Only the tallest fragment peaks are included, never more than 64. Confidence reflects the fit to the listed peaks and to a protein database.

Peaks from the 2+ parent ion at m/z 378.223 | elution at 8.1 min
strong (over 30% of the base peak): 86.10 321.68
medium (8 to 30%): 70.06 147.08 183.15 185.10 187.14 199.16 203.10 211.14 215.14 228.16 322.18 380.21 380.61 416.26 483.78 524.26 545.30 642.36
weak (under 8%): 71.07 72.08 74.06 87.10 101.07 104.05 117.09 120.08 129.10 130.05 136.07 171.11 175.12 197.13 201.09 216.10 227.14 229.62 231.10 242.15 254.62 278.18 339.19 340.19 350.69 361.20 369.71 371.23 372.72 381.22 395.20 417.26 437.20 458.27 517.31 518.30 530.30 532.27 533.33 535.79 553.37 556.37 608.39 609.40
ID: LPEGAIR
Confidence: 85%
Modified residues: none; Theoretical neutral mass: 754.4337 Da; Bond coverage: 4 of 6; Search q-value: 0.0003; Residues whose order the peaks leave open: G4-I6
Fragment matches: 321.68 (y6^2+), 86.10 (imm L/I), 642.36 (y6), 322.18 (b3-H2O), 545.30 (y5), 70.06 (imm P), 211.14 (b2), 416.26 (y4), 183.15 (a2), 87.10 (imm L/I iso1), 175.12 (y1), 340.19 (b3), 242.15 (internal GAI), 369.71 (p-NH3^2+), 71.07 (imm P iso1)

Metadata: The material is from Methylotuvimicrobium alcaliphilum 20Z. Experimental condition: material: cells; medium: Pi medium with methane. The protease here was trypsin. The instrument in this experiment was 6550 iFunnel Q-TOF LC/MS.